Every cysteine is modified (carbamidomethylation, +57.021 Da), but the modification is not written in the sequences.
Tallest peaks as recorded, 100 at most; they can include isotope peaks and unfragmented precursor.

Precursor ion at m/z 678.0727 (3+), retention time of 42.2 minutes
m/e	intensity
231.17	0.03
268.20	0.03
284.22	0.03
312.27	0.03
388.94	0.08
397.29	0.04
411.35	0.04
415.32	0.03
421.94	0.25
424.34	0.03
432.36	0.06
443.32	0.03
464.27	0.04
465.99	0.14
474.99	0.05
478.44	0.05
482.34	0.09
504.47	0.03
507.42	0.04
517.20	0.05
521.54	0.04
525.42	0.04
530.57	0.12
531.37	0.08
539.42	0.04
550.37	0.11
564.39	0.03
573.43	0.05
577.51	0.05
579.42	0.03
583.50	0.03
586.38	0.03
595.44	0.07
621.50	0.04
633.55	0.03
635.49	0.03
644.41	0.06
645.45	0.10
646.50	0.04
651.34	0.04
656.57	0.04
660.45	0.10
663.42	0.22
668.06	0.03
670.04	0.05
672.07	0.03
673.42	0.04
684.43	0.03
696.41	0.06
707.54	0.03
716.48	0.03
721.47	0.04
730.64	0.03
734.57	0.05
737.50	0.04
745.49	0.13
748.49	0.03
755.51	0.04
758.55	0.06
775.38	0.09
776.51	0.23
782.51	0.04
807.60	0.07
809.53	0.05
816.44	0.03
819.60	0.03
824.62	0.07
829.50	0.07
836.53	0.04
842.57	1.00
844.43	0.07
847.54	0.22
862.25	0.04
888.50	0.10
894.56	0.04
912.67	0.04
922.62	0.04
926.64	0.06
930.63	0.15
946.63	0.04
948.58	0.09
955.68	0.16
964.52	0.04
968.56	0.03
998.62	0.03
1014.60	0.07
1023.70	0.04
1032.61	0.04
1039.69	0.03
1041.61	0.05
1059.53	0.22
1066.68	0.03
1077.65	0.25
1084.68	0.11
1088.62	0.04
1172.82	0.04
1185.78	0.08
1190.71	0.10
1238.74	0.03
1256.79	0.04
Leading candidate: EHLGILLATELPTIVAITK [0.99]
Mods: none
Precursor mass error: -0.8 ppm
Bonds covered: 10 of 18
Measured neutral mass: 2031.196 Da
Fragment annotation:
- y2-NH3, 231.17
- y8++, 421.94
- y4, 432.36
- b9-H2O++, 465.99
- y9++, 478.44
- b10-H2O++, 530.57
- b5, 550.37
- b6-H2O, 645.45
- b6-H2O isotope, 646.50
- b6, 663.42
- y7, 745.49
- b7, 776.51
- b8-H2O, 829.50
- b16++, 836.53
- y8, 842.57
- b8, 847.54
- b9-H2O, 930.63
- b9, 948.58
- y9, 955.68
- b10-H2O, 1059.53
- b10, 1077.65
- y10, 1084.68
- y11, 1185.78
- b11, 1190.71
- y12, 1256.79

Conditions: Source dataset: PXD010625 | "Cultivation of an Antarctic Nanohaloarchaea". Sample conditions: run type: fraction series; organism: Candidatus Nanohaloarchaeum antarcticus with Halorubrum lacusprofundi (enrichment co-culture); material: cells (whole cell protein extract); extract: SDS-PAGE gel slice, in-gel trypsin digest; fraction: gel slice 52-95 kDa. Cleavage enzyme: trypsin. Data were collected on Orbitrap Fusion Lumos. Expect fragment mass errors of up to 0.5 m/z.